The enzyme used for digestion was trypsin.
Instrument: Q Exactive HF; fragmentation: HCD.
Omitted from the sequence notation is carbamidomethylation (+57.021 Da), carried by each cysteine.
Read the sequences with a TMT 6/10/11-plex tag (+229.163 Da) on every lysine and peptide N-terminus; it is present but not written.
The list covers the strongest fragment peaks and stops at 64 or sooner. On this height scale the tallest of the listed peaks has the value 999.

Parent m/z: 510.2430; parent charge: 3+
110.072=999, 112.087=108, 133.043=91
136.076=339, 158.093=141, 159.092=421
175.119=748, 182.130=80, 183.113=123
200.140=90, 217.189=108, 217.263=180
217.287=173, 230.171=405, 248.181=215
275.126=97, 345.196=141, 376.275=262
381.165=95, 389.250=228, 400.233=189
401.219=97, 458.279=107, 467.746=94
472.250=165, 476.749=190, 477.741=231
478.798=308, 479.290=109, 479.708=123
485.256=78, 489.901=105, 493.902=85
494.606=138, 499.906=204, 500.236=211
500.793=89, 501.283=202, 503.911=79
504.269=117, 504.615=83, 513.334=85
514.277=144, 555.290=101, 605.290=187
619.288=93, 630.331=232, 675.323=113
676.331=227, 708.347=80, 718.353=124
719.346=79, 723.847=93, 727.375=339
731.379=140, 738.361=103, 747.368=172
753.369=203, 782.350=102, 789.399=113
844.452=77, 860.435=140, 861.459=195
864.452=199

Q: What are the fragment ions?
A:
175.12 → y1 +R
401.22 → y3 +PE
472.25 → y4 +A
619.29 → y5 +M(ox)
782.35 → y6 +Y
381.17 → y10 3+
605.29 → b4
676.33 → b5 +A
747.37 → b6 +A
158.09 → y1-NH3
555.29 → y5-CH4SO
718.35 → y6-CH4SO
112.09 → imm(R-NH3)
133.04 → imm(C(cam))
136.08 → imm(Y)
230.17 → intact tag

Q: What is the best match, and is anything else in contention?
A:
#1 SAGCAAYM(ox)APER (confidence 0.99)